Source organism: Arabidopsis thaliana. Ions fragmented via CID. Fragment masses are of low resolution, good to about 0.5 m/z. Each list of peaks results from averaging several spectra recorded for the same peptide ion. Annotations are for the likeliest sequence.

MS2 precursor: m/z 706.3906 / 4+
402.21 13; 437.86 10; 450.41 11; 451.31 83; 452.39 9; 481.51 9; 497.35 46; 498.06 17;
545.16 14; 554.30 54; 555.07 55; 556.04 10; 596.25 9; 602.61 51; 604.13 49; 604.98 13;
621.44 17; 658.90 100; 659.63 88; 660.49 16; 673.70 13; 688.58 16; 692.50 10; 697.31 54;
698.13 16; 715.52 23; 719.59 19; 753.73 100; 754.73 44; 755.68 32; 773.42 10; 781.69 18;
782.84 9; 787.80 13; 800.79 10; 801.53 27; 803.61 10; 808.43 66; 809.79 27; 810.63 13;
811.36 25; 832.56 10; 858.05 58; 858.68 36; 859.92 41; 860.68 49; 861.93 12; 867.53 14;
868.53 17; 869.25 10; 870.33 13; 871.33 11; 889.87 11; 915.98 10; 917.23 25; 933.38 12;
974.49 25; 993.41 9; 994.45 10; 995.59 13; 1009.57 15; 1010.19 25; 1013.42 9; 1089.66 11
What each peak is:
- 451.31: y(1)
- 452.39: y(1) M+1
- 497.35: y(6)++
- 555.07: y(7)++
- 621.44: y(3)
- 658.90: b(9)++
- 697.31: y(9)++
- 715.52: b(10)++
- 719.59: b(4)
- 753.73: y(10)++
- 808.43: b(11)++
- 832.56: b(5)
- 858.05: b(12)++
- 867.53: y(12)++
- 993.41: y(6)
- 1089.66: b(7)
Sequence: (itraq8)-MLAVLEQNILWVN(deam)PDC(cam)GLK(itraq8)
Estimated probability: 98%
Chemical formula: C113[13C]14H208N30[15N]2O35S2 | Calculated monoisotopic mass: 2821.5332 Da | Intensity explained: 40% | Backbone bonds with an ion: 10 of 18